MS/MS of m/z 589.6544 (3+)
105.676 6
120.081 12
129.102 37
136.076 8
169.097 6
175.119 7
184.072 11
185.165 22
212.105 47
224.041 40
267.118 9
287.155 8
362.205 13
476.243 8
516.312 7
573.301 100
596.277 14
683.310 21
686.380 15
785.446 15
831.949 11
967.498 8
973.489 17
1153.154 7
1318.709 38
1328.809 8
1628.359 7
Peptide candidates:
1. NDQQIRGAVVLPNGTGK, 0.90
Error: -1.2 ppm
Bond coverage: 5 of 16
Protein's organism: Bacillus subtilis
Neutral mass: 1765.941 Da
Residues the ladder does not order: N1-V9, G14-K17
Annotated peaks: 129.10 y1-H2O; 287.16 y6++; 362.21 y4; 476.24 y5; 573.30 y6; 686.38 y7; 785.45 y8

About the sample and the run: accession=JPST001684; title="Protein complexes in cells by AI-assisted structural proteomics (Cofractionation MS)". Biological source: Bacillus subtilis subsp. subtilis str. 168. Recorded for this sample: strain: 168. Digestion: trypsin. Instrument = Q Exactive.